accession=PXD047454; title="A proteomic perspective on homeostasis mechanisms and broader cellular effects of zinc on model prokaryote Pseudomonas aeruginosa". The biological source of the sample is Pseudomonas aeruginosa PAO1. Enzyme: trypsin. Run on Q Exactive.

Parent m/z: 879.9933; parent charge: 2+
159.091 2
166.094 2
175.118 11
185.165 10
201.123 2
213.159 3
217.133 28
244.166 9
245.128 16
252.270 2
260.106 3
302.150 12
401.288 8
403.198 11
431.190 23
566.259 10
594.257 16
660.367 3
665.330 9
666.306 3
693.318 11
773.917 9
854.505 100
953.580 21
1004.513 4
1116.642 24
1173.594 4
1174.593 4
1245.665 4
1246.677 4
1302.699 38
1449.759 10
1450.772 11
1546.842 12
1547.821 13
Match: LVPFGEYVPLQDLLR
Assignment confidence: 99%
Could also be: none found
Mods: none
Chemical formula: C84H131N19O22
Calculated monoisotopic mass: 1757.9716 Da
Mass error: +0.3 ppm
Explained intensity: 82%
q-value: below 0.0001
Taxon: Pseudomonas aeruginosa
Precursor neutral mass: 1757.972 Da
Residues the ladder does not order: L1-V2, P9-D12
Annotation: y7 at 854.505; y11 at 1302.699; PF-CO internal at 217.133; y9 at 1116.642; PFGE internal at 431.190; y8 at 953.580; PFGEY internal at 594.257; PF internal at 245.128; y13 at 1546.842; PFG internal at 302.150; y12+i at 1450.772; y1 at 175.118; PFGEYV internal at 693.318; y12 at 1449.759; a2 at 185.165; y13^2 at 773.917; y3 at 401.288; y10+i at 1246.677; y10 at 1245.665; b2 at 213.159